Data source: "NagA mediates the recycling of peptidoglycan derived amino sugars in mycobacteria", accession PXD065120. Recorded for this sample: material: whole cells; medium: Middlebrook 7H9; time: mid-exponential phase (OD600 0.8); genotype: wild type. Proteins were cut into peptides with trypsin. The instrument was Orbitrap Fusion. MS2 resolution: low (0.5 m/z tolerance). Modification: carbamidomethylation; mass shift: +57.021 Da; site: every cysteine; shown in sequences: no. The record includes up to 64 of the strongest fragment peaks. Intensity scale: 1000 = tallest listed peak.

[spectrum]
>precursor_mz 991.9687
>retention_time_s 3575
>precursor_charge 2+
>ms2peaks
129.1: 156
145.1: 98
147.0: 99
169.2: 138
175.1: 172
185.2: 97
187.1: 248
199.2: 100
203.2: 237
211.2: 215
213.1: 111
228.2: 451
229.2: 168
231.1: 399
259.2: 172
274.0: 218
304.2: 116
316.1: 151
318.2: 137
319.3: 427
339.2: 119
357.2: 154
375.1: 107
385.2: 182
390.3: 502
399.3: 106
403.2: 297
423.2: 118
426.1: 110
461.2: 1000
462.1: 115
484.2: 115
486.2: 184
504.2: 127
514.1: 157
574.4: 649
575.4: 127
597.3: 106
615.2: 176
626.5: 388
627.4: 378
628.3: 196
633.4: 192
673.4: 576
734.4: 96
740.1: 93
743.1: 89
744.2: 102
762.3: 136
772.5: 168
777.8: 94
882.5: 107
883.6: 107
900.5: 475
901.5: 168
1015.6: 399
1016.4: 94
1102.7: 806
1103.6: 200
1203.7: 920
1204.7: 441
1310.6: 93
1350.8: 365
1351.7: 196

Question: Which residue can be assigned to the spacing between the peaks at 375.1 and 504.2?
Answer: The peaks are 129.1 apart, matching glutamate (E) with residue mass 129.0.

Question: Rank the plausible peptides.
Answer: TESGEEFTSDQVVIAAGSR
Chance of being right: 99%

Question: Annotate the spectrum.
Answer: {"y1": 175.1, "a2": 203.2, "b2-H2O": 213.1, "b2": 231.1, "b3": 318.2, "y3": 319.3, "b4-H2O": 357.2, "b4": 375.1, "y4": 390.3, "y5": 461.2, "y5 M+1": 462.1, "b5-H2O": 486.2, "b5": 504.2, "y6": 574.4, "y6 M+1": 575.4, "b6-H2O": 615.2, "y7": 673.4, "b7-H2O": 762.3, "y8": 772.5, "y9-H2O": 882.5, "y9": 900.5, "y9 M+1": 901.5, "y10": 1015.6, "y10 M+1": 1016.4, "y11": 1102.7, "y11 M+1": 1103.6, "y12": 1203.7, "y12 M+1": 1204.7, "b12": 1310.6, "y13": 1350.8, "y13 M+1": 1351.7}